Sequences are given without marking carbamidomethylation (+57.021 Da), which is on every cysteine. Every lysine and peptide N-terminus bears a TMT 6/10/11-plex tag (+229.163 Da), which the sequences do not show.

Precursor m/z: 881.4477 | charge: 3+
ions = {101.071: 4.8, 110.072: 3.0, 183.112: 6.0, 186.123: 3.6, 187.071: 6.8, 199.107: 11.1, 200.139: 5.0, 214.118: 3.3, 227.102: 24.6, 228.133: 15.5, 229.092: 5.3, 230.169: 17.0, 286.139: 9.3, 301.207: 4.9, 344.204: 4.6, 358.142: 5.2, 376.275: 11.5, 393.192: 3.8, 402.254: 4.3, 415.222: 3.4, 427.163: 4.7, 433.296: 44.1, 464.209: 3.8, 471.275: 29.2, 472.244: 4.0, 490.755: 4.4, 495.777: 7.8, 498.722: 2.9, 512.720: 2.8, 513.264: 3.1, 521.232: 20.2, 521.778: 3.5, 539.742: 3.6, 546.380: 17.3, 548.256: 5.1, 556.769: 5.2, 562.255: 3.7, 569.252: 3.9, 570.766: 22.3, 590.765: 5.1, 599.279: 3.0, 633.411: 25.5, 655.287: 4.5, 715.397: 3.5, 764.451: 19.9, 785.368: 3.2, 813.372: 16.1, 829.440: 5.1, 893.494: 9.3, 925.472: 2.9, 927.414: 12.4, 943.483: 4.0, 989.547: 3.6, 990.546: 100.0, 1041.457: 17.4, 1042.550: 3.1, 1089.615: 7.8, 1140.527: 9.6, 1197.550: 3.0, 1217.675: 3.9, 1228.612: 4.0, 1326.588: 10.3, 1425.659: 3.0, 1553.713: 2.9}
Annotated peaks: 376.275 y1 +K, 433.296 y2 +G, 546.380 y3 +L, 633.411 y4 +S, 764.451 y5 +M, 893.494 y6 +E, 990.546 y7 +P, 495.777 y7++, 1089.615 y8 +V, 1217.675 y9 +Q, 301.207 b1 +A, 402.254 b2 +T, 569.252 b3 +S[Phospho], 813.372 b5 +PF, 927.414 b6 +N, 1041.457 b7 +N, 1140.527 b8 +V, 1197.550 b9 +G, 1326.588 b10 +E, 1425.659 b11 +V, 1553.713 b12 +Q, 471.275 b3-H3PO4, 715.397 b5-H3PO4, 829.440 b6-H3PO4, 943.483 b7-H3PO4, 1042.550 b8-H3PO4, 1228.612 b10-H3PO4, 186.123 int(NV-CO), 187.071 int(GE), 199.107 int(PE-CO), 200.139 int(VQ-CO), 214.118 int(NV), 227.102 int(PE), 228.133 int(VQ), 229.092 int(NN), 286.139 int(VGE), 358.142 int(PEM), 101.071 immonium Q, 230.169 cleaved tag
Putative IDs:
1) ATS[Phospho]PFNNVGEVQVPEMSLGK: 99%
Mods: phosphorylation on S3
Chemical formula: C107[13C]8H187N26[15N]2O38PS
Explained intensity: 79%
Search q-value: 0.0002
Neutral mass: 2641.321 Da

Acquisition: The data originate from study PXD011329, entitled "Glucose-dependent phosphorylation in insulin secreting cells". organism=Rattus norvegicus. Sample details: strain: INS-1E; material: cell lysate; medium: Krebs-Ringer bicarbonate HEPES buffer; extract: TiO2 phosphopeptide-enriched; multiplexed conditions: high glucose 16.7 mM and low glucose 2.5 mM at 5, 30 and 60 min. The sample was digested using trypsin. Instrument | LTQ Orbitrap Elite.